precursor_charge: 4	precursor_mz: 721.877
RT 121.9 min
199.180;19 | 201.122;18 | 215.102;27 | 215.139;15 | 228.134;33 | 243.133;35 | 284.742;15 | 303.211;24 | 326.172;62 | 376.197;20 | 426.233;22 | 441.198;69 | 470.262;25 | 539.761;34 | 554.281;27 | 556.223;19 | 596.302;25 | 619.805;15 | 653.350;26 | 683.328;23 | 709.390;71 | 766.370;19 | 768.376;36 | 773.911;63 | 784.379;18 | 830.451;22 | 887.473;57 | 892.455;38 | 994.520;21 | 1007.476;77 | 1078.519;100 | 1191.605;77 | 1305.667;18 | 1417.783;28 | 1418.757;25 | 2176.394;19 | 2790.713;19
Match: VDPIDDIETINLELILADMETVEKR
Certainty: fairly high, 90%
Competing matches: none
PTMs: none
Theoretical neutral mass: 2883.4787 Da
Share of listed intensity explained: 78%
Backbone bonds with an ion: 11 of 24
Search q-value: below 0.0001
Source protein: Ribosome-binding ATPase YchF (ychF, P37518)
Residues whose order the peaks leave open: V1-D2, P3-I7, E8-I10, M19-E23, K24-R25
Annotation:
201.122 → int TV
215.102 → b2
215.139 → int TI
228.134 → int IN
243.133 → int IE
303.211 → y2
326.172 → int DPI
441.198 → int DPID
470.262 → int INLE
539.761 → y9^2
554.281 → int PIDDI
596.302 → y10^2
683.328 → int PIDDIE
709.390 → y12^2
768.376 → b7
773.911 → y13^2
830.451 → y14^2
887.473 → y15^2
892.455 → y7
1007.476 → y8
1078.519 → y9
1191.605 → y10
1417.783 → y12

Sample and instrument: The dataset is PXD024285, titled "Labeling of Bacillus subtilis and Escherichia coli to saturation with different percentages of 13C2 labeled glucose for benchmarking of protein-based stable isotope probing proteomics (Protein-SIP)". Species in the dataset: Escherichia coli and Bacillus subtilis subsp. subtilis 6051-HGW. Sample details: strain: ATCC 6051; material: cells; medium: Bacillus minimal medium with glucose; treatment: glucose-2-13C labeling; dose: 0% 13C2 glucose (natural abundance). Cleavage enzyme: trypsin. Instrument: Q Exactive Plus (fragmentation by HCD).